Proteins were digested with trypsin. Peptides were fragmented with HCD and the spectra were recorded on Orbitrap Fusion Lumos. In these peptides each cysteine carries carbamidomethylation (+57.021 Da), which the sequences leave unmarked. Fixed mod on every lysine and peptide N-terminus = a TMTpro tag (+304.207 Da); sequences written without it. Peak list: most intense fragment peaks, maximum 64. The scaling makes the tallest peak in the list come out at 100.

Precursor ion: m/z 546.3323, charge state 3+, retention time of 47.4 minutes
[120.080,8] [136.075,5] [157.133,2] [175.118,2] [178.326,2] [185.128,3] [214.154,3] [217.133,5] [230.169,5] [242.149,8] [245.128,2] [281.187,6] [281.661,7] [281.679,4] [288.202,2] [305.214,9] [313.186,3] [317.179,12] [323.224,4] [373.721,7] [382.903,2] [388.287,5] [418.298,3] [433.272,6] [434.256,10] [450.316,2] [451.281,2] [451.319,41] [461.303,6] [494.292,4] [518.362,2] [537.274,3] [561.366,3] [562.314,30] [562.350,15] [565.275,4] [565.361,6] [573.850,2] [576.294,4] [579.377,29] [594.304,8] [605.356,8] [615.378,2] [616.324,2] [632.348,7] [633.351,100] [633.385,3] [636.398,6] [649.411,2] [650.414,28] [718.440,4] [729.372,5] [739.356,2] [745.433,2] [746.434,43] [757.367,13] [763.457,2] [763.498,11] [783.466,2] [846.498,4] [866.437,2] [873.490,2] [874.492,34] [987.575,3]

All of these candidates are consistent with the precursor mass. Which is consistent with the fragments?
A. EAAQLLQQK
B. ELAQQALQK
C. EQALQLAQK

C: EQALQLAQK.

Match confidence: high, 99%
Peak labels: 451.319 [y1 +K]; 579.377 [y2 +Q]; 650.414 [y3 +A]; 763.498 [y4 +L]; 434.256 [b1 +E]; 562.314 [b2 +Q]; 633.351 [b3 +A]; 746.434 [b4 +L]; 874.492 [b5 +Q]; 987.575 [b6 +L]; 561.366 [y2-H2O]; 562.350 [y2-NH3]; 281.679 [y2-NH3^2+]; 633.385 [y3-NH3]; 616.324 [b3-NH3]; 605.356 [a3]; 718.440 [a4]; 846.498 [a5]; 157.133 [int AL-CO]; 185.128 [int AL]; 214.154 [int LQ-CO]; 242.149 [int LQ]; 313.186 [int QAL]; 305.214 [intact tag]